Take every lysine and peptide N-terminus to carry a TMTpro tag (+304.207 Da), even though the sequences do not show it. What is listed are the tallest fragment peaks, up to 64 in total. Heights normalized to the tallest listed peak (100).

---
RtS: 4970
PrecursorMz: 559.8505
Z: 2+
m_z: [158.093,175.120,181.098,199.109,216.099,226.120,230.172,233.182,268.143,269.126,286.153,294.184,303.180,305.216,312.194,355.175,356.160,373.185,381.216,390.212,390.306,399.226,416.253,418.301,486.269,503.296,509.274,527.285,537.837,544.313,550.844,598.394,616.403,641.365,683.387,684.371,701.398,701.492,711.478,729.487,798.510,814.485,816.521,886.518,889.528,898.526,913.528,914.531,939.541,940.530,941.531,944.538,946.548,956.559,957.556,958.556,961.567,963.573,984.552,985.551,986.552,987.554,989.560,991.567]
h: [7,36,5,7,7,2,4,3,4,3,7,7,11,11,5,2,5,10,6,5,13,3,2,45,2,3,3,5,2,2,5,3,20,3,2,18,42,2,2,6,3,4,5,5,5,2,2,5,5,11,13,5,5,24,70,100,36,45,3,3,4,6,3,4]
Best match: LPTISQR [firm, 99%]
Modifications: only the fixed ones; Monoisotopic mass: 1117.6780 Da; Precursor mass error: +7.5 ppm; Share of listed intensity explained: 40%; Backbone bonds with an ion: 5 of 6; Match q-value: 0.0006; Protein match: Mitochondrial import receptor subunit TOM20 homolog (Tomm20, Q9DCC8); Location: 126-132; Neutral mass: 1117.686 Da
Annotation:
158.093	y1-NH3
175.120	y1
286.153	y2-NH3
294.184	int(PTI-H2O)
303.180	y2
305.216	tag ion
312.194	int(PTI)
373.185	y3-NH3
390.212	y3
390.306	a1
399.226	int(PTIS)
418.301	b1
486.269	y4-NH3
503.296	y4
527.285	int(PTISQ)
550.844	prec-H2O++
598.394	b3-H2O
616.403	b3
683.387	y6-H2O
684.371	y6-NH3
701.398	y6
701.492	a4
711.478	b4-H2O
729.487	b4
798.510	b5-H2O
816.521	b5

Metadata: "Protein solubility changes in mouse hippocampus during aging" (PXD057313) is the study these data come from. The sample is from Mus musculus. Hippocampal tissue fractions run on short gels, in-gel trypsin digestion, TMT18-plex labelling, pooled, basic pH RP fractionation, nano C18 90 min gradient LC-MS/MS on Orbitrap Exploris 480, data-dependent HCD. Recorded for this sample: run type: fraction series; material: hippocampus; fraction: 1. Proteolysis: trypsin. Fragment spectra were generated by HCD and measured on Orbitrap Exploris 480.